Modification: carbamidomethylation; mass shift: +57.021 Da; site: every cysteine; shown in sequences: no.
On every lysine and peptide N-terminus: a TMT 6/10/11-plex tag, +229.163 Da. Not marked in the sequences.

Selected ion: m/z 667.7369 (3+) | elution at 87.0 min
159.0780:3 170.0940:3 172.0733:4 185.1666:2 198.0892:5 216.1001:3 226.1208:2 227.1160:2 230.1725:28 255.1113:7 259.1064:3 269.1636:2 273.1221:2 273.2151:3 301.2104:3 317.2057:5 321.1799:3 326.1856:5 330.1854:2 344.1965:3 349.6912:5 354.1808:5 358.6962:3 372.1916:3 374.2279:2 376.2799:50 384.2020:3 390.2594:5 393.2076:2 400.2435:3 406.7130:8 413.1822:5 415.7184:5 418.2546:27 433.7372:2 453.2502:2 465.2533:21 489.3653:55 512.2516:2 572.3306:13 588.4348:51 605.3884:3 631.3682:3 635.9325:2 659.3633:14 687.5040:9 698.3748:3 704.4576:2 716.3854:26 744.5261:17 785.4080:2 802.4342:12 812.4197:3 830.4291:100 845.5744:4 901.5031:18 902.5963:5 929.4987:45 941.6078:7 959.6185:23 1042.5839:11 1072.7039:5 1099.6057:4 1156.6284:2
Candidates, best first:
  STPGSGNVIGGTGVVLK, probability 99%
Formula: C82[13C]8H155N21[15N]2O27
Precursor mass error: +10.8 ppm
Intensity explained: 84%
Source protein: Amidohydrolase (Dhaf_1389, B8G2C7)
Protein positions: 118-134
Protein's organism: Desulfitobacterium hafniense
Precursor neutral mass: 2000.189 Da
Specificity: one end was not made by the enzyme
Matched peaks: 376.2799: y1; 489.3653: y2; 588.4348: y3; 687.5040: y4; 744.5261: y5; 845.5744: y6; 902.5963: y7; 959.6185: y8; 1072.7039: y9; 317.2057: b1; 418.2546: b2; 572.3306: b4; 659.3633: b5; 716.3854: b6; 830.4291: b7; 929.4987: b8; 1042.5839: b9; 1099.6057: b10; 1156.6284: b11; 941.6078: y8-H2O; 400.2435: b2-H2O; 698.3748: b6-H2O; 812.4197: b7-H2O; 390.2594: a2; 631.3682: a5; 802.4342: a7; 901.5031: a8; 159.0780: GT internal; 172.0733: GN internal; 198.0892: GGT-H2O internal; 216.1001: GGT internal; 259.1064: SGN internal; 273.1221: GGTG internal; 413.1822: PGSGN internal; 512.2516: PGSGNV internal; 230.1725: cleaved tag

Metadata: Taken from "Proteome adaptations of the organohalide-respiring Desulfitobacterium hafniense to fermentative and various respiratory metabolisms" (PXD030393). The biological source of the sample is Desulfitobacterium hafniense DCB-2. The sample: strain: DCB-2; material: cells; extract: OFF-Gel peptide fraction; fraction: 12. Cleavage enzyme: trypsin. MS/MS on Orbitrap Fusion Lumos, fragmentation by HCD.